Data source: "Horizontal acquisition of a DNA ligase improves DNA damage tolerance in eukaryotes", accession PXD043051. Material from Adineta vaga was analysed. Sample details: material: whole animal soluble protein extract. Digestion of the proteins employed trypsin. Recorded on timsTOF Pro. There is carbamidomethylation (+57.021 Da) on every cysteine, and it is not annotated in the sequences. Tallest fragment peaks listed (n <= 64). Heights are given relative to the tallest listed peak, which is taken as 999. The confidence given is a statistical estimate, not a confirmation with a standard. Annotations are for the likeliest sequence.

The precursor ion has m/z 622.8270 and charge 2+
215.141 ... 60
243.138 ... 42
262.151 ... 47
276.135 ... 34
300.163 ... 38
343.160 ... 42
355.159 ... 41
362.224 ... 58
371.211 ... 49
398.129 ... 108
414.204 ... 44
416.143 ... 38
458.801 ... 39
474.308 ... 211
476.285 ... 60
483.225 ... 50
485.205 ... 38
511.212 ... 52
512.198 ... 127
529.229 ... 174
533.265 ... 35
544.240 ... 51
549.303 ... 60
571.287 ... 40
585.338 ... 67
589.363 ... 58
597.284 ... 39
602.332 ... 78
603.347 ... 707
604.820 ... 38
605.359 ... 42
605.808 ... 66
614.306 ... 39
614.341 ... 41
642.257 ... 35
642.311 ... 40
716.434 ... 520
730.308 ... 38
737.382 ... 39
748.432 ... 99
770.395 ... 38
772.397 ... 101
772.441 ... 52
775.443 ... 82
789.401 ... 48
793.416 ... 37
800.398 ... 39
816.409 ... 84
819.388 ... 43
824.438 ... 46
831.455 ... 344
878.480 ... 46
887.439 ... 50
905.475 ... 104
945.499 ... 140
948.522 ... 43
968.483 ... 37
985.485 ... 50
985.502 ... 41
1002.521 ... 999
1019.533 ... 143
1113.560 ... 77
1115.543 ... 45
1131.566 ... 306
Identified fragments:
262.151,y2
474.308,y4
603.347,y5
716.434,y6
831.455,y7
945.499,y8
1002.521,y9
1131.566,y10
243.138,b2
414.204,b4
529.229,b5
642.311,b6
585.338,y5-H2O
985.502,y9-NH3
1113.560,y10-H2O
511.212,b5-H2O
512.198,b5-NH3
215.141,a2
614.306,prec-NH3++
343.160,int(NDI)
416.143,int(EGND)
Peptide: LEGNDIELVSR
Conf.: 0.99
Modifications: none
Calculated monoisotopic mass: 1243.6408 Da
Mass error: -1.1 ppm
Explained intensity: 64%
Order not shown by the fragments: L8-V9, S10-R11